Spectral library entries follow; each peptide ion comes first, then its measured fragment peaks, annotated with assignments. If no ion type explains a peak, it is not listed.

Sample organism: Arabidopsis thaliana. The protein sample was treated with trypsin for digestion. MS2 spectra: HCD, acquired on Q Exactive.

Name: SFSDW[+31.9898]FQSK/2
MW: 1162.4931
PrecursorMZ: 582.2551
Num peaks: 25
84.045 11 imm Q-NH3
84.081 26 imm K-NH3
101.071 12 imm Q
120.081 242 imm F
129.102 45 y1-H2O
130.086 22 y1-NH3
147.113 32 y1
203.066 23 internal SD
207.113 999 a2
216.134 14 y2-H2O
234.145 87 y2
235.108 167 b2
276.134 12 internal FQ
322.139 15 b3
344.193 34 y3-H2O
345.177 44 y3-NH3
362.203 34 y3
421.135 44 internal SDW[+31.9898]
509.272 55 y4
568.204 16 internal FSDW[+31.9898]
710.313 18 y5-NH3
727.341 34 y5
842.368 42 y6
911.389 17 y7-H2O
929.400 173 y7
Posterior probability: 90%